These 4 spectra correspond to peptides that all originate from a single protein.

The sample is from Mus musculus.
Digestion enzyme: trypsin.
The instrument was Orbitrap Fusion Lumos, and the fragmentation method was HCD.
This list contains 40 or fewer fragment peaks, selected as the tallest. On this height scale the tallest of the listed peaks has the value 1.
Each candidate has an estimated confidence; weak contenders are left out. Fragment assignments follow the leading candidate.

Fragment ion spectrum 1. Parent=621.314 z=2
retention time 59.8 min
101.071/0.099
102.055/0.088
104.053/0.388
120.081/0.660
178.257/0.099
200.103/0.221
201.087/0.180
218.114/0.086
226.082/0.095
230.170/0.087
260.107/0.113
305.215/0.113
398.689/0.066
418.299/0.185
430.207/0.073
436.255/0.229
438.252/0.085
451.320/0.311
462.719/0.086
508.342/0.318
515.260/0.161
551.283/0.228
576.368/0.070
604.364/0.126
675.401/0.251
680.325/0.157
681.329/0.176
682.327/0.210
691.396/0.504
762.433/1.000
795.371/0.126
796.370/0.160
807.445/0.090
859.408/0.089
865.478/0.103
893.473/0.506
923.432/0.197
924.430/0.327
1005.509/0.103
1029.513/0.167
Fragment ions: immonium Q at 101.071, immonium M at 104.053, y2-H2O at 200.103, y2-NH3 at 201.087, y2 at 218.114, intact tag at 305.215, b1 at 418.299, b3 at 576.368, b4 at 691.396, b5 at 762.433, a6 at 865.478, b6 at 893.473
Peptide matches:
- [TMTpro]-ISADAMMQA (high, 99%)

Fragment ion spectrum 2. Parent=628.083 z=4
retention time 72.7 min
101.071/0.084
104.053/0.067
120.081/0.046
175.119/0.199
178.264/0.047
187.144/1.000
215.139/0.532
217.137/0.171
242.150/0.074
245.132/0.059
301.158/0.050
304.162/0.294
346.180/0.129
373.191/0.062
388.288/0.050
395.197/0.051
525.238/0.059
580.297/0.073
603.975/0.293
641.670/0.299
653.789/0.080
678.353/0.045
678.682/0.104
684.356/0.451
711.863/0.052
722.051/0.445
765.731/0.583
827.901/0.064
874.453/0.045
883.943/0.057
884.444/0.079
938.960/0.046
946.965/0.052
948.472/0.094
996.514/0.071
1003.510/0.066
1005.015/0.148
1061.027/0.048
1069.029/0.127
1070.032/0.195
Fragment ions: immonium Q at 101.071, immonium M at 104.053, y1 at 175.119, a2 at 187.144, b2 at 215.139, internal LM-CO at 217.137, internal LQ at 242.150, internal LM at 245.132, y2 at 304.162, b3 at 346.180, internal MLQ at 373.191, y6²⁺ at 395.197, y8²⁺ at 525.238, y11³⁺ at 580.297, y12³⁺ at 603.975, y13³⁺ at 641.670, y10²⁺ at 653.789, y14³⁺ at 684.356, y15³⁺ at 722.051, y16³⁺ at 765.731
Peptide matches:
- TLMLQIAK[TMTpro]QEMEREAEER (high, 99%)

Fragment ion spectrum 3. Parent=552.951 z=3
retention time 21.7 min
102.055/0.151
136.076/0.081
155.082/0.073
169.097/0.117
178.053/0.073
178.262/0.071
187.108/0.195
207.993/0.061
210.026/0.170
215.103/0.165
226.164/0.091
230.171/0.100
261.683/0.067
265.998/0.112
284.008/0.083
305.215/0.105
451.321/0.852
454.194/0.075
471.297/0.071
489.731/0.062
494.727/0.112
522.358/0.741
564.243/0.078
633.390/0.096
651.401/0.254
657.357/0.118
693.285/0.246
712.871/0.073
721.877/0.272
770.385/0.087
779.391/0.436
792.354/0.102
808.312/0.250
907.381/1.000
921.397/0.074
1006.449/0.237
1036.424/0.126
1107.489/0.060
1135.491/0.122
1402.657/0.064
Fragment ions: immonium E at 102.055, immonium Y at 136.076, a2 at 187.108, b2 at 215.103, y1²⁺ at 226.164, y2²⁺ at 261.683, intact tag at 305.215, y1 at 451.321, b7²⁺ at 454.194, b8-H2O²⁺ at 494.727, y2 at 522.358, internal ERYD at 564.243, y3-H2O at 633.390, y3 at 651.401, y8²⁺ at 657.357, y9-H2O²⁺ at 712.871, y9²⁺ at 721.877, y10-H2O²⁺ at 770.385, y10²⁺ at 779.391, b6 at 792.354, b7 at 907.381, b8 at 1006.449, b9 at 1135.491
Peptide matches:
- VDEERYDVEAK[TMTpro] (high, 99%)

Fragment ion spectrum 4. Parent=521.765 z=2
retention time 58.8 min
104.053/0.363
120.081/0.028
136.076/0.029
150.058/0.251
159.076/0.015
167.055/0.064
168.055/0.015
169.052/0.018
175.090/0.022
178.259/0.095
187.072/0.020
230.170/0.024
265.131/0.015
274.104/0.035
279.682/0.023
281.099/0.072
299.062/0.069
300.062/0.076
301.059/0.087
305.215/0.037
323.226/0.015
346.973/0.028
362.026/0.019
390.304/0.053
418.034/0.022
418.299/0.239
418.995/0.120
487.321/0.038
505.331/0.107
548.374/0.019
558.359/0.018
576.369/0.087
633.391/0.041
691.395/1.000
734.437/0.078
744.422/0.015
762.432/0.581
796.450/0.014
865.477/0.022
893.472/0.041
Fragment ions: immonium M at 104.053, y1 at 150.058, internal SA at 159.076, internal AD at 187.072, internal SAD at 274.104, y2 at 281.099, intact tag at 305.215, a1 at 390.304, b1 at 418.299, b2-H2O at 487.321, b2 at 505.331, a3 at 548.374, b3-H2O at 558.359, b3 at 576.369, b4 at 691.395, a5 at 734.437, b5-H2O at 744.422, b5 at 762.432, a6 at 865.477, b6 at 893.472
Peptide matches:
- [TMTpro]-ISADAMM (high, 99%)

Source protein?
Troponin I, cardiac muscle (Tnni3, P48787).

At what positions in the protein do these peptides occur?
TLMLQIAKQEMEREAEER (52-69), VDEERYDVEAK (108-118), ISADAMM (150-156), ISADAMMQA (150-158).

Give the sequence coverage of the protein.
18%, that is 38 of 211 residues.